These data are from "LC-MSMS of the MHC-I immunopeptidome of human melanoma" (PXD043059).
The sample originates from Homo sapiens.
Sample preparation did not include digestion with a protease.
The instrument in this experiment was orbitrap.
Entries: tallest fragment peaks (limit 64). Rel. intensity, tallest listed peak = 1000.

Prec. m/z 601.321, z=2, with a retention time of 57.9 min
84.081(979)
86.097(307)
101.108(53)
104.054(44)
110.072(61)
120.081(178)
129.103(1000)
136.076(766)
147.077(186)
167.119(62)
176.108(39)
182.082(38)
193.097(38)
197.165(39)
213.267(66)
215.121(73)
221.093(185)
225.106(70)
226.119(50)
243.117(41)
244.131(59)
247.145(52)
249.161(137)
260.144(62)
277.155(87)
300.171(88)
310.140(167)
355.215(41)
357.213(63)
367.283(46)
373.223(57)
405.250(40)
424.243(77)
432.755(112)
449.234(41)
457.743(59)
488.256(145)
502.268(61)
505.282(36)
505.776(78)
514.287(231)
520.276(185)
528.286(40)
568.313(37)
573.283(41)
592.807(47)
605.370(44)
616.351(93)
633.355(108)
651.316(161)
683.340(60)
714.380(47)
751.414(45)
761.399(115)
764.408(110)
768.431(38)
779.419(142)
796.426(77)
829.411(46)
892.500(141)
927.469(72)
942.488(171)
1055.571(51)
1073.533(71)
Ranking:
1. KMLDKYIYGA 99%
PTMs: none
Chemical formula: C56H88N12O15S
Calculated monoisotopic mass: 1200.6213 Da
Intensity explained: 53%
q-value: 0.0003
From protein: Ras-related protein Rab-28 (RAB28, P51157)
Location: 77-86
Precursor neutral mass: 1200.627 Da
Residues whose order the peaks leave open: G9-A10
Peak labels: {"84.081": "immonium K-NH3", "86.097": "immonium L/I", "101.108": "a1", "104.054": "immonium M", "136.076": "immonium Y", "147.077": "y2", "243.117": "b2-NH3", "260.144": "b2", "310.140": "y3", "355.215": "b3-H2O", "357.213": "int LDK", "373.223": "b3", "405.250": "int KYI", "488.256": "b4", "520.276": "int LDKY", "528.286": "b8^2", "568.313": "int KYIY", "592.807": "p-NH3^2", "616.351": "b5", "714.380": "y6", "751.414": "a6", "761.399": "b6-H2O", "779.419": "b6", "829.411": "y7", "892.500": "b7", "942.488": "y8", "1055.571": "b8", "1073.533": "y9"}